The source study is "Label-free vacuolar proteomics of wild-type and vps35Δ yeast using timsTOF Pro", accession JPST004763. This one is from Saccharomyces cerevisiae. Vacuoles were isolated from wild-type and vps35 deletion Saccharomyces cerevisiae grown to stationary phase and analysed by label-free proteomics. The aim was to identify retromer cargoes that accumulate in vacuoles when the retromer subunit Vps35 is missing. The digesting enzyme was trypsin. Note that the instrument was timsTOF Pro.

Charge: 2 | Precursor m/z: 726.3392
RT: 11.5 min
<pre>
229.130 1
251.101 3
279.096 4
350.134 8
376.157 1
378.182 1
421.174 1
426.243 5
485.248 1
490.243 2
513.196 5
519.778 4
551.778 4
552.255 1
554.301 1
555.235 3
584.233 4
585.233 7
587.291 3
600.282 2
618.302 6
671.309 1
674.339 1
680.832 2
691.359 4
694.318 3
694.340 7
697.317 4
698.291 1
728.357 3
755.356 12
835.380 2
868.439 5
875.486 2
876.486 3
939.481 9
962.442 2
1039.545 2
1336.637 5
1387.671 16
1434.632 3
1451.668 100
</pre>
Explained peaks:
490.24,y4
618.30,y5
755.36,y6
378.18,y6^2+
868.44,y7
939.48,y8
551.78,y9^2+
587.29,y10^2+
1336.64,y11
279.10,b2
350.13,b3
513.20,b4
584.23,b5
697.32,b6
962.44,b8
229.13,y2-NH3
376.16,y3-NH3
426.24,y4-CH4SO
554.30,y5-CH4SO
691.36,y6-CH4SO
875.49,y8-CH4SO
519.78,y9-CH4SO^2+
251.10,a2
694.34,precursor-CH4SO^2+
1451.67,precursor
485.25,internal YALH
ID: DYAYALHQPM(ox)AR
Confidence in the match: 0.99
PTMs: oxidation on M10
Molecular formula: C64H94N18O19S
Monoisotopic mass: 1450.6663 Da
Intensity explained: 80%
Protein: Vacuole morphology and inheritance protein 14 (VAC14, Q06708)
Residues: 50-61
Neutral mass: 1450.664 Da
Order taken from the database: P9-R12